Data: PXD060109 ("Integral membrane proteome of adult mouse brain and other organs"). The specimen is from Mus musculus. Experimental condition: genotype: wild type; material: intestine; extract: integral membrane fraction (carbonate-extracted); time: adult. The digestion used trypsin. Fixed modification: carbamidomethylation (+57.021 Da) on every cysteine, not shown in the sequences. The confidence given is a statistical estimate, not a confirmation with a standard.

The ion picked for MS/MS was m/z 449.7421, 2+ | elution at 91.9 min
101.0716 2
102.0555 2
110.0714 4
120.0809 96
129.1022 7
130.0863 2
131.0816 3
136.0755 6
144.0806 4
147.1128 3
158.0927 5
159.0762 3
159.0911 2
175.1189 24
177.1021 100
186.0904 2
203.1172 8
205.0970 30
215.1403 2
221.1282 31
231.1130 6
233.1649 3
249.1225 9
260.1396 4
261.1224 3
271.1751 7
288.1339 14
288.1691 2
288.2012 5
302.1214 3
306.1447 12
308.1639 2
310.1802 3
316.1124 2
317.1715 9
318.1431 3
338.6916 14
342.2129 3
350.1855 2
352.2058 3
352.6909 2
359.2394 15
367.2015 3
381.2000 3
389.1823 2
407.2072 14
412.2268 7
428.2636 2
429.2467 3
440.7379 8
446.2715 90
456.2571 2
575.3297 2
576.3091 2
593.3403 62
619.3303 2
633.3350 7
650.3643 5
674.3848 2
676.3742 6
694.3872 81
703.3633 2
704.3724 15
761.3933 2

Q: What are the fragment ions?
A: 175.1189 -> y1 +R, 288.2012 -> y2 +L, 359.2394 -> y3 +A, 446.2715 -> y4 +S, 593.3403 -> y5 +F, 694.3872 -> y6 +T, 205.0970 -> b2 +GF, 306.1447 -> b3 +T, 158.0927 -> y1-NH3, 271.1751 -> y2-NH3, 342.2129 -> y3-NH3, 428.2636 -> y4-H2O, 429.2467 -> y4-NH3, 575.3297 -> y5-H2O, 576.3091 -> y5-NH3, 288.1691 -> y5-H2O++, 676.3742 -> y6-H2O, 338.6916 -> y6-H2O++, 412.2268 -> y7-H2O++, 288.1339 -> b3-H2O, 177.1021 -> a2, 440.7379 -> precursor-H2O++, 131.0816 -> internal SA-CO, 159.0762 -> internal SA, 221.1282 -> internal FT-CO, 231.1130 -> internal FT-H2O, 249.1225 -> internal FT, 120.0809 -> imm. F

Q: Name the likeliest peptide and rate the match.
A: GFTFSALR
Estimated confidence: very strong, 99%

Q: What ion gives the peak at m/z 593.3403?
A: The peak at m/z 593.3403 is the ion y5, which here means the last 5 residues (FSALR), charge 1+.